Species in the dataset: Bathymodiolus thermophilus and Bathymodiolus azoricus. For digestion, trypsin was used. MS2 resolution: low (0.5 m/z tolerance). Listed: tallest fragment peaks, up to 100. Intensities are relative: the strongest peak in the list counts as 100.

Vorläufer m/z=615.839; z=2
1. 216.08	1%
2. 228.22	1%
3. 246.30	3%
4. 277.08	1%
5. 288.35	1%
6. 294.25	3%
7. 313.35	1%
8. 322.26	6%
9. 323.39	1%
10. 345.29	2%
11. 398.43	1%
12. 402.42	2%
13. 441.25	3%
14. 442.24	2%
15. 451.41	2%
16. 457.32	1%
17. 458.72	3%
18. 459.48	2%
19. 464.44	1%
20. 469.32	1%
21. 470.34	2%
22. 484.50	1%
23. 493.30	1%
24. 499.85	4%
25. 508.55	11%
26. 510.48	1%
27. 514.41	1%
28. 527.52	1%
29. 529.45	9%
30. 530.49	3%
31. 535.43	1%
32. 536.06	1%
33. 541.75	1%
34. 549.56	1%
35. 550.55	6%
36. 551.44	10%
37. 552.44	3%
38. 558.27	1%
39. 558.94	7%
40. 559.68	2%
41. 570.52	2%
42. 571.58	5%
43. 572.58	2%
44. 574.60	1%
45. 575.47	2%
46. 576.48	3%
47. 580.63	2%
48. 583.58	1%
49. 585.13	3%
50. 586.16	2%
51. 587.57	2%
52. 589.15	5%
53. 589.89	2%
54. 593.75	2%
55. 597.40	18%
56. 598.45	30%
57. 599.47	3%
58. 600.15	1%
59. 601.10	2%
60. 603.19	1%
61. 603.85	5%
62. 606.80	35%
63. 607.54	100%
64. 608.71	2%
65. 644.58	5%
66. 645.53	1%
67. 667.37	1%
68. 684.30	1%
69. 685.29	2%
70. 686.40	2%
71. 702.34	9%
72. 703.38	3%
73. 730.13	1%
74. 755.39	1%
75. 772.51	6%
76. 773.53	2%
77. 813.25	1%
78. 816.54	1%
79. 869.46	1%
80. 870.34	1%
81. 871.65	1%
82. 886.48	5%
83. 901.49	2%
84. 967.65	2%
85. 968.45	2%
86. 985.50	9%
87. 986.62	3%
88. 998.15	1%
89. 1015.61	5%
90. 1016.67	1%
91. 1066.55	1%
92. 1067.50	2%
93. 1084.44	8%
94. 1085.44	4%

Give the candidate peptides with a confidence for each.
1. NTNEKDALVVK (0.99)

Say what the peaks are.
y2 (246.30) | y3 (345.29) | b4-H2O (441.25) | y8²⁺ (451.41) | y9²⁺ (508.55) | y5 (529.45) | y5 13C (530.49) | y10²⁺ (558.94) | precursor-H2O²⁺ (606.80) | y6 (644.58) | y6 13C (645.53) | b6 (702.34) | b6 13C (703.38) | y7 (772.51) | y7 13C (773.53) | b8 (886.48) | b9-H2O (967.65) | b9 (985.50) | b9 13C (986.62) | y9 (1015.61) | y9 13C (1016.67) | b10 (1084.44) | b10 13C (1085.44)

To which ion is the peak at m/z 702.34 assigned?
It is b6 at m/z 702.34: the first 6 residues (NTNEKD), charge 1+.